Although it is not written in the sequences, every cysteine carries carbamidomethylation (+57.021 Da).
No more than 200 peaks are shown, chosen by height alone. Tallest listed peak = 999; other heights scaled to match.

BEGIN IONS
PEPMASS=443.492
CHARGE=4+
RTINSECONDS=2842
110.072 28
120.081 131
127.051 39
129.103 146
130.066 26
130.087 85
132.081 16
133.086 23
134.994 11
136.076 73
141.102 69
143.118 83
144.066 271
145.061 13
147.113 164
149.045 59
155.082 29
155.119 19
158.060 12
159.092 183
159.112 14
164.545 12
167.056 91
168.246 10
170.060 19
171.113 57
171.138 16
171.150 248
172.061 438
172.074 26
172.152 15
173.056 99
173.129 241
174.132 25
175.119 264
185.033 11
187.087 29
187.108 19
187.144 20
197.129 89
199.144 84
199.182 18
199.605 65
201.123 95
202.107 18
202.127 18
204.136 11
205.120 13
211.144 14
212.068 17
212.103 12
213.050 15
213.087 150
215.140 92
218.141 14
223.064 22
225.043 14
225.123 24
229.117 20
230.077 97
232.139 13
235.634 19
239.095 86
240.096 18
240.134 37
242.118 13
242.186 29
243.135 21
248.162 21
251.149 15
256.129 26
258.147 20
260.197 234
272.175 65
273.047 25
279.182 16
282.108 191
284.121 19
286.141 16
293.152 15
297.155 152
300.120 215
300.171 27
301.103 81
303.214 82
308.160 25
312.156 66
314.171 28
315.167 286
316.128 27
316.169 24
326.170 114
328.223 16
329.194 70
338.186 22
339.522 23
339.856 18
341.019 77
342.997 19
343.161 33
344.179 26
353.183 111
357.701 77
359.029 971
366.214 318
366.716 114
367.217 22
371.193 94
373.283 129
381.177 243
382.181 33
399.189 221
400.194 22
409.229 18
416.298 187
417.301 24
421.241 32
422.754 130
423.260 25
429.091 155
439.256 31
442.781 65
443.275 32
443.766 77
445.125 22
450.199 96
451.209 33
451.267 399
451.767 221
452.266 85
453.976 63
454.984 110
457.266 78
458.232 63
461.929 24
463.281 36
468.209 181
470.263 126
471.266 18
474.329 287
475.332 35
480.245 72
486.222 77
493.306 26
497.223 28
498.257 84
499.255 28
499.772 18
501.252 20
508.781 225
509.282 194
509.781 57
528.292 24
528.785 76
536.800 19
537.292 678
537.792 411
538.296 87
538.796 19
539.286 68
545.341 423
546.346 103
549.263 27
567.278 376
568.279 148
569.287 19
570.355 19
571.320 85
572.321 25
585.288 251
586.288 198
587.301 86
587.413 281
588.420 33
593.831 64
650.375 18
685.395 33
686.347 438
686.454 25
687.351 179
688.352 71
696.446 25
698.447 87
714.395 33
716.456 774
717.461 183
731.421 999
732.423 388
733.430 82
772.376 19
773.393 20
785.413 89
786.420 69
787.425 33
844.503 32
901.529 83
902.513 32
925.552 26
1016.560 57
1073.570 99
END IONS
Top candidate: VPDSVSLGN(deam)GIWELKR
How sure: 0.99
Close rivals: none in contention
Elemental formula: C79H127N21O25; Matched intensity: 46%; Organism: Homo sapiens; Residues the ladder does not order: V1-P2
Marked peaks: 175.119 is y1, 303.214 is y2, 416.298 is y3, 545.341 is y4, 731.421 is y5, 366.214 is y5²⁺, 844.503 is y6, 422.754 is y6²⁺, 901.529 is y7, 451.267 is y7²⁺, 1016.560 is y8, 508.781 is y8²⁺, 339.522 is y8³⁺, 1073.570 is y9, 537.292 is y9²⁺, 593.831 is y10²⁺, 197.129 is b2, 312.156 is b3, 399.189 is b4, 498.257 is b5, 585.288 is b6, 714.395 is y5-NH3, 357.701 is y5-NH3²⁺, 499.772 is y8-H2O²⁺, 528.292 is y9-H2O²⁺, 381.177 is b4-H2O, 480.245 is b5-H2O, 567.278 is b6-H2O, 371.193 is a4, 470.263 is a5, 230.077 is int. GN(deam)G, 240.134 is int. SLG-H2O, 258.147 is int. SLG, 282.108 is int. PDS-H2O, 286.141 is int. LGN(deam), 300.120 is int. PDS, 343.161 is int. LGN(deam)G, 486.222 is int. PDSVS, 159.092 is W immonium, 339.856 is y8³⁺+i, 366.716 is y5²⁺+i, 367.217 is y5²⁺+2i, 382.181 is b4-H2O+i, 400.194 is b4+i, 417.301 is y3+i, 423.260 is y6²⁺+i, 451.767 is y7²⁺+i, 452.266 is y7²⁺+2i, 471.266 is a5+i, 509.282 is y8²⁺+i, 509.781 is y8²⁺+2i, 537.792 is y9²⁺+i, 538.296 is y9²⁺+2i, 538.796 is y9²⁺+3i, 546.346 is y4+i, 568.279 is b6-H2O+i, 569.287 is b6-H2O+2i, 586.288 is b6+i, 732.423 is y5+i, 733.430 is y5+2i

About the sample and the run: Sampled organism(s): Homo sapiens. Proteolytic enzyme: trypsin. The spectra were recorded with HCD fragmentation.